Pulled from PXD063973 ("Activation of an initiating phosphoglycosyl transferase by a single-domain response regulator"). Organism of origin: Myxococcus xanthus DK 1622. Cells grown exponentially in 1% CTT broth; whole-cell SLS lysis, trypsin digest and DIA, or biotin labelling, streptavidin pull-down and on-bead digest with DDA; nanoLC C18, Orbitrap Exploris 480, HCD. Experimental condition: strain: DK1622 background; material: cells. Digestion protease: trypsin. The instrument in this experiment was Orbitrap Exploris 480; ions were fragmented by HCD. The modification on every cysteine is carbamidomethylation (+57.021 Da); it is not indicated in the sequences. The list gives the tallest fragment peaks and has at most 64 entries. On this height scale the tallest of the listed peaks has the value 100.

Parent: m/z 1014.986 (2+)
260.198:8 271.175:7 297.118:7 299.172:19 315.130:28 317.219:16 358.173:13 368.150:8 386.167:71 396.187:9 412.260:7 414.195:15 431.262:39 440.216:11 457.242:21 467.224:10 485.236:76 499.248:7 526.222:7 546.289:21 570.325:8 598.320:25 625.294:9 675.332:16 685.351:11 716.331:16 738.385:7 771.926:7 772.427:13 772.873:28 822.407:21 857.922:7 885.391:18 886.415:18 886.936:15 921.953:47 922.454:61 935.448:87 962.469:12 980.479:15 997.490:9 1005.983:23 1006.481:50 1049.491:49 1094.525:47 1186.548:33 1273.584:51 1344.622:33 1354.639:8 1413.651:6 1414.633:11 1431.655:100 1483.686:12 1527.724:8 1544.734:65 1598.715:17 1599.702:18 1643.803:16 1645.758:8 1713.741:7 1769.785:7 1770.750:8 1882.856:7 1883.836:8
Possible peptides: {"ADAGAVISASHNPYEDNGIK": 0.99}
Formula: C86H133N25O32; Bonds covered: 16 of 19; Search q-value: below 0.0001; Protein: Phosphoglucosamine mutase (glmM, Q1D498); Order not shown by the fragments: A1-D2, A3-G4, P13-Y14
Assignments: 260.198 (y2), 297.118 (b4-H2O), 299.172 (int AGAV), 315.130 (b4), 317.219 (y3), 358.173 (a5), 386.167 (b5), 431.262 (y4), 457.242 (a6), 467.224 (b6-H2O), 485.236 (b6), 546.289 (y5), 570.325 (a7), 598.320 (b7), 675.332 (y6), 685.351 (b8), 716.331 (y13²⁺), 738.385 (b9-H2O), 772.873 (y14²⁺), 822.407 (y15²⁺), 857.922 (y16²⁺), 885.391 (b18²⁺), 921.953 (y18²⁺), 922.454 (y18²⁺ iso1), 935.448 (y8), 962.469 (b11-H2O), 980.479 (b11), 1005.983 (precursor-H2O²⁺), 1006.481 (precursor-NH3²⁺), 1049.491 (y9), 1094.525 (b12), 1186.548 (y10), 1273.584 (y11), 1344.622 (y12), 1354.639 (b14), 1413.651 (y13-H2O), 1414.633 (y13-NH3), 1431.655 (y13), 1483.686 (b15), 1544.734 (y14), 1598.715 (b16), 1643.803 (y15), 1769.785 (b18), 1882.856 (b19)